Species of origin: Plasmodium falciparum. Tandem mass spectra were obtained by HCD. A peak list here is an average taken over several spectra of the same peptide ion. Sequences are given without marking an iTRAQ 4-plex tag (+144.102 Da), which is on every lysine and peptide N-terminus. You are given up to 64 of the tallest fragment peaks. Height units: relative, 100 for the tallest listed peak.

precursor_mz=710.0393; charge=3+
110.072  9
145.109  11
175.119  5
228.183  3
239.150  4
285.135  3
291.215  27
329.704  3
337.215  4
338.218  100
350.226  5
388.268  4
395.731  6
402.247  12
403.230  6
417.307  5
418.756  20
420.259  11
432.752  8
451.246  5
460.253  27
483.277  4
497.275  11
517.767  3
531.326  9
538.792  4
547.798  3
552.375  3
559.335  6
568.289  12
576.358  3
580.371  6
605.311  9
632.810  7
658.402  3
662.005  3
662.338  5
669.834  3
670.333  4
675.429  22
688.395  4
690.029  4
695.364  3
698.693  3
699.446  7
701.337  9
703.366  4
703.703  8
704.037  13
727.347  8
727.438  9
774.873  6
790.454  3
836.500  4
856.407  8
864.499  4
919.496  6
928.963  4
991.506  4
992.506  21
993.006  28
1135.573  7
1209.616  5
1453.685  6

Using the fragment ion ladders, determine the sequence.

The uncharged mass of the precursor at m/z 710.0393 (3+) is 2127.096 Da.

Series: y; read from: C-terminus; start: water plus a proton (19.018):
y1 291.215: +272.197 = K(+144.10)
y2 420.259: +129.044 = E
y3 576.358: +156.099 = R
y4 675.429: +99.071 = V
y5 790.454: +115.025 = D
y6 919.496: +129.042 = E
y8 1135.573: +216.077 = a gap that could be C + L/I, or D + T, or E + S
Step from the final y ion to the whole peptide (MH+): 992.53 = a stretch that the mass alone does not identify

b series | from N-terminus | start H+ (1.007):
b1 417.307: +416.300 = K(+144.10) with the terminal +144.10
b2 580.371: +163.064 = Y
b3 727.438: +147.067 = F
b4 864.499: +137.061 = H
b(n) 1209.616: +345.117 = a stretch that the mass alone does not identify
b(n) 1453.685: +244.069 = a gap that could be D + E, or M(+15.99) + P

b 864.499 plus y 1135.573 differs from the neutral mass plus two protons by 129.04 = E

Result: KYFHE[216.077 Da]EDVREK, incomplete where a mass is shown.

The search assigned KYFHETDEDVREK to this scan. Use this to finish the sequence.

TD weighs 216.075, for the gap of 216.077.
Calculated mass 2127.096 Da; observed 2127.096 Da.

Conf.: secure, 99%
Labelled peaks: {"y1": 291.22, "y2": 420.26, "y3": 576.36, "y4": 675.43, "y4++": 338.22, "y5": 790.45, "y5++": 395.73, "y6": 919.50, "y6++": 460.25, "y7++": 517.77, "y8": 1135.57, "y8++": 568.29, "y9++": 632.81, "y10++": 701.34, "y11++": 774.87, "y12++": 856.41, "b1": 417.31, "b2": 580.37, "b3": 727.44, "b4": 864.50, "b4++": 432.75, "b5++": 497.28, "b6++": 547.80, "b7": 1209.62, "b7++": 605.31, "b8++": 669.83, "b9": 1453.69, "b9++": 727.35, "y2-H2O": 402.25, "y2-NH3": 403.23, "y3-NH3": 559.34, "y4-NH3": 658.40, "y4-NH3++": 329.70, "y6-H2O++": 451.25, "b6-H2O++": 538.79, "a2": 552.38, "a3": 699.45, "a4": 836.50, "parent-H2O+++": 704.04, "internal-FH": 285.14, "Imm-H": 110.07, "intact tag": 145.11, "b8++ isotope": 670.33}